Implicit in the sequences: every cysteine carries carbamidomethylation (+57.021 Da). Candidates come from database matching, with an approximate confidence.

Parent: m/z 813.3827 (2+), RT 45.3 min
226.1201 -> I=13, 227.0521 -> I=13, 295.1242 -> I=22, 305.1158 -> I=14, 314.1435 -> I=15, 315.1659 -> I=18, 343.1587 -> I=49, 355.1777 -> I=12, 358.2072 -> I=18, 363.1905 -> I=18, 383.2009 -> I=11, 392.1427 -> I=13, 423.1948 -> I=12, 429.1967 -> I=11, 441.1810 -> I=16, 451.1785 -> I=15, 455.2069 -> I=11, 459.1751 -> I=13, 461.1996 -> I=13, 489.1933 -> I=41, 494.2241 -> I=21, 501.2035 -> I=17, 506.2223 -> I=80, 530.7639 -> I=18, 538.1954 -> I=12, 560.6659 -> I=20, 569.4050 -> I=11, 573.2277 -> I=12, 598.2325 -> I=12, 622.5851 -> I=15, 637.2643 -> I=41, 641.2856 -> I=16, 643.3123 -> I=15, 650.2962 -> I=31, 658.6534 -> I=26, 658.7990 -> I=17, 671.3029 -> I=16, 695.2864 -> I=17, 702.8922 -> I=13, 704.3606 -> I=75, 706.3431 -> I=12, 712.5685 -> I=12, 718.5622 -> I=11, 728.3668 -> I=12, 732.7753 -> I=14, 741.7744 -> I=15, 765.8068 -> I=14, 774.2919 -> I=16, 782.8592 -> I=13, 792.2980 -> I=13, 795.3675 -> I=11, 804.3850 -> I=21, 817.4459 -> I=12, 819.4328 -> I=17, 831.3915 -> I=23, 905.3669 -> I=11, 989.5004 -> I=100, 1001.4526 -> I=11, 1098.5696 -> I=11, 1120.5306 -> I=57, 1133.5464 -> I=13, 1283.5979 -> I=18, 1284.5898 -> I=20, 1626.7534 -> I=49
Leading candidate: QDVYMGDIPLMTDK (prob. 99%)
Modifications: none
Precursor mass error: +1.9 ppm
Share of listed intensity explained: 43%
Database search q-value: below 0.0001
Organism: Caulobacter vibrioides
Peptide ends: one end was not made by the enzyme
Order not shown by the fragments: Q1-V3, G6-D7, P9-L10, T12-K14
Peaks accounted for: 315.1659: a_3, 343.1587: b_3, 363.1905: y_3, 489.1933: b_4-NH3, 494.2241: y_4, 506.2223: b_4, 637.2643: b_5, 704.3606: y_6, 804.3850: precursor-H2O^2, 817.4459: y_7, 905.3669: b_8-NH3, 989.5004: y_9, 1001.4526: b_9-H2O, 1120.5306: y_10, 1283.5979: y_11

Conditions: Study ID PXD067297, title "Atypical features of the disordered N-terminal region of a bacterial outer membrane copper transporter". The sample analysed here came from Caulobacter vibrioides NA1000. Sample conditions: strain: NA1000; medium: PYE. The digest was prepared with trypsin. The data come from timsTOF Pro.